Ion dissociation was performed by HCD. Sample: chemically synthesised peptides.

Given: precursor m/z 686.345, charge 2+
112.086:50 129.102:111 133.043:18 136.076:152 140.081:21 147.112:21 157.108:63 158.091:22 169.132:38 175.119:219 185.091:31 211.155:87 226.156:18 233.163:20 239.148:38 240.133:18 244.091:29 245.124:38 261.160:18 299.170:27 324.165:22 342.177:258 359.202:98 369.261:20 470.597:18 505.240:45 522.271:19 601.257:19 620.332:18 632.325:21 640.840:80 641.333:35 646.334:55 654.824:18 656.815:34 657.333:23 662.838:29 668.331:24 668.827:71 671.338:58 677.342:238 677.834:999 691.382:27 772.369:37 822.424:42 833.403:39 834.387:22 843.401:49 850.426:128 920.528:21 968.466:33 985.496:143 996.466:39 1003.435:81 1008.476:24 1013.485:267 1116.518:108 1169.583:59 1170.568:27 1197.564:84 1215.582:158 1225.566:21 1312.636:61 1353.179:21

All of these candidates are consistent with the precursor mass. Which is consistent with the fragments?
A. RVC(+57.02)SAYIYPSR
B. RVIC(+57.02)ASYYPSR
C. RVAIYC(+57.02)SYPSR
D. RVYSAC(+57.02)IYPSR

Option B. Matched b and y fragment ions: 8 for A, 12 for B, 8 for C and 8 for D.

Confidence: 99%
Annotation:
* 112.086 = immonium R-17
* 133.043 = immonium C(cam)
* 136.076 = immonium Y
* 157.108 = y1-18
* 158.091 = y1-17
* 175.119 = y1
* 185.091 = PS internal
* 239.148 = b2-17
* 245.124 = y2-17
* 342.177 = y3-17
* 359.202 = y3
* 369.261 = b3
* 505.240 = y4-17
* 522.271 = y4
* 677.342 = prec-18^2+
* 677.834 = prec-17^2+
* 772.369 = y6
* 822.424 = a7
* 833.403 = b7-17
* 843.401 = y7
* 850.426 = b7
* 985.496 = a8
* 996.466 = b8-17
* 1003.435 = y8
* 1013.485 = b8
* 1116.518 = y9
* 1169.583 = a10
* 1197.564 = b10
* 1215.582 = y10